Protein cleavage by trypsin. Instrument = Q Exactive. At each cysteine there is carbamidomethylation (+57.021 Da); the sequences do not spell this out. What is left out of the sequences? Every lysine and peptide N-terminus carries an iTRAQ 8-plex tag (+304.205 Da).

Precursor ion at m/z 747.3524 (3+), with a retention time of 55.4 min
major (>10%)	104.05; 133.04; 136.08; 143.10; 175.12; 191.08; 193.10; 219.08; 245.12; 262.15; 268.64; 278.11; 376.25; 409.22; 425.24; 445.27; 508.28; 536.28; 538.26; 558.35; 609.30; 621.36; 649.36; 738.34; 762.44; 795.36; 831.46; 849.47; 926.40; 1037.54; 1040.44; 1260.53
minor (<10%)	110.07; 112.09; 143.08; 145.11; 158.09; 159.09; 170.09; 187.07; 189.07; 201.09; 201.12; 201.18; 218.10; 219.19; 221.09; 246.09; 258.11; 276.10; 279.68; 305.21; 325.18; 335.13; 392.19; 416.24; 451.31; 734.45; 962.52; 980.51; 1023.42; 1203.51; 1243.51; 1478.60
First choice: ACLISMGYNM(+15.99)GEAEFAR [0.99]
Modifications: oxidation on M10; Molecular formula: C88[13C]7H150N25[15N]O30S3; Monoisotopic mass: 2239.0379 Da; Error: -1.1 ppm; Cleavages seen: 10 of 16; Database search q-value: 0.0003; Neutral mass: 2239.035 Da; Stretches of unproven order: M10-A16
What each peak is: 104.05 = Imm-M, 112.09 = Imm-R-NH3, 133.04 = Imm-C(cam), 136.08 = Imm-Y, 158.09 = y1-NH3+, 175.12 = y1+, 187.07 = internal GE, 189.07 = internal MG, 191.08 = internal SM-CO, 193.10 = internal GY-CO, 201.09 = internal EA, 201.12 = internal IS, 219.08 = internal SM, 221.09 = internal GY, 276.10 = internal SMG, 278.11 = internal YN, 305.21 = intact tag, 335.13 = internal GYN, 376.25 = b1+, 508.28 = a2+, 536.28 = b2+, 621.36 = a3+, 649.36 = b3+, 734.45 = a4+, 762.44 = b4+, 831.46 = b5-H2O+, 849.47 = b5+, 926.40 = y8+, 962.52 = b6-H2O+, 980.51 = b6+, 1023.42 = y9-NH3+, 1037.54 = b7+, 1040.44 = y9+, 1203.51 = y10+, 1243.51 = y11-NH3+, 1260.53 = y11+, 1478.60 = y13+